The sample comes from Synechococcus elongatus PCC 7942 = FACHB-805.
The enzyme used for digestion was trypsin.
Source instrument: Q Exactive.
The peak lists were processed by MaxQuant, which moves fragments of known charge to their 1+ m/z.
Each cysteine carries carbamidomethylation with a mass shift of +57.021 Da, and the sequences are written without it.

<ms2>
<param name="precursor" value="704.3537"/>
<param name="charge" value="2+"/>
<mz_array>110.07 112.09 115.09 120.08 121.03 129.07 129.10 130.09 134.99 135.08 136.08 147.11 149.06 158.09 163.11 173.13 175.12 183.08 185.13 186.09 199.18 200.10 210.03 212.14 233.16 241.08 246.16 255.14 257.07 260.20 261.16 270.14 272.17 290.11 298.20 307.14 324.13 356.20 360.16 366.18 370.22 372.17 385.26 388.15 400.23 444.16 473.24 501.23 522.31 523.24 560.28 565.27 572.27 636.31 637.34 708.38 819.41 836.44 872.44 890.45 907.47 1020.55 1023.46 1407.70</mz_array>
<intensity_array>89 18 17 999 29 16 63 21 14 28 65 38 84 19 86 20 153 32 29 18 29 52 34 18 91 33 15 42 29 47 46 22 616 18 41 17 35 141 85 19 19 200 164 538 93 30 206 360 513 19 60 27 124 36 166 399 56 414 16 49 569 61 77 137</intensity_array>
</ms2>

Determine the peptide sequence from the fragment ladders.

The precursor at m/z 704.3537 with charge 2+ has a neutral mass of 1406.693 Da.

y series | from C-terminus | start H2O + H+ (19.018):
y1 175.12: +156.10 = R
y2 272.17: +97.05 = P
y3 385.26: +113.09 = L/I
y4 522.31: +137.05 = H
y5 637.34: +115.03 = D
y6 708.38: +71.04 = A
y7 836.44: +128.06 = Q
y8 907.47: +71.03 = A
y9 1020.55: +113.08 = L/I
Last y -> MH+ (whole peptide): 387.15 = residues left unassigned

Beginning at a proton (1.007), read the b ions from the N-terminus:
b? 241.08: +240.07 = residues left unassigned
b? 388.15: +147.07 = F
b? 501.23: +113.08 = L/I
b? 572.27: +71.04 = A
b? 1023.46: +451.19 = residues left unassigned
Subtract the last b ion from the whole peptide (MH+, less water): 366.23 = residues left unassigned

Sequence with mass gaps: <240.07>FLAQADHLPR. Each L may be isoleucine.

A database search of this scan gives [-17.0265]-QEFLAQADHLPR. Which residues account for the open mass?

240.07 = [-17.0265]-QE (calculated 240.075)
Peptide mass: 1406.694 Da (calculated).

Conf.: firm, 99%
Ions assigned:
m/z 175.12: y1
m/z 272.17: y2
m/z 385.26: y3
m/z 522.31: y4
m/z 637.34: y5
m/z 708.38: y6
m/z 836.44: y7
m/z 907.47: y8
m/z 1020.55: y9
m/z 241.08: b2
m/z 388.15: b3
m/z 501.23: b4
m/z 572.27: b5
m/z 1023.46: b9
m/z 158.09: y1-NH3
m/z 255.14: y2-NH3
m/z 819.41: y7-NH3
m/z 890.45: y8-NH3
m/z 360.16: a3
m/z 473.24: a4
m/z 1407.70: precursor
m/z 185.13: LA internal
m/z 200.10: AQ internal
m/z 233.16: FL-CO internal
m/z 261.16: FL internal
m/z 324.13: ADH internal
m/z 366.18: DHL internal
m/z 110.07: imm. H
m/z 112.09: imm. R-NH3
m/z 120.08: imm. F